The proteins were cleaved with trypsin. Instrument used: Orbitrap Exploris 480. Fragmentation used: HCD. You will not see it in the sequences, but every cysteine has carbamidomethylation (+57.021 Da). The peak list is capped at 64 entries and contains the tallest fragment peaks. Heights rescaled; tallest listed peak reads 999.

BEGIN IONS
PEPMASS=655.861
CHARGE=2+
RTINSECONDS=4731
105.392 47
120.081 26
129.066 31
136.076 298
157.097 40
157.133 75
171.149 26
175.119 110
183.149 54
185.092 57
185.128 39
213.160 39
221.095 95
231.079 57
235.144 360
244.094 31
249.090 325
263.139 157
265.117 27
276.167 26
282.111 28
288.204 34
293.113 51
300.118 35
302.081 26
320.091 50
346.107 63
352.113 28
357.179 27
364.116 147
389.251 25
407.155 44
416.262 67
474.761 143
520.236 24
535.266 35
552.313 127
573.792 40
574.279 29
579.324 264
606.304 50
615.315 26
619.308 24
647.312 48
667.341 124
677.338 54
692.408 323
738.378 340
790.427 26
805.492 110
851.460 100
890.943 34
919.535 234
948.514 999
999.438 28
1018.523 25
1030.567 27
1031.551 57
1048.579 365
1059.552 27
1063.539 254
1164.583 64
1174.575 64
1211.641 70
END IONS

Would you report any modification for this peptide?
No, there is none to report.

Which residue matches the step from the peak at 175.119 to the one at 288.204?
The distance between the peaks is 113.085, which fits the residue mass of leucine or isoleucine (L/I), 113.084.

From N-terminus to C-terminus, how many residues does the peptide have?
The peptide has 10 residues.

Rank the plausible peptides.
VYENLLYQIR
Match confidence: 0.99
Also possible: none

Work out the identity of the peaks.
immonium Y = 136.076, y1 = 175.119, a2 = 235.144, b2 = 263.139, y2 = 288.204, int ENL = 357.179, int YEN = 407.155, y3 = 416.262, int YENL = 520.236, y4 = 579.324, b5 = 619.308, y5 = 692.408, y6 = 805.492, y7 = 919.535, y8-H2O = 1030.567, y8-NH3 = 1031.551, y8 = 1048.579, y9 = 1211.641

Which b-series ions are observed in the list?
b2 and b5.

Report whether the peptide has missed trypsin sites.
No missed cleavages.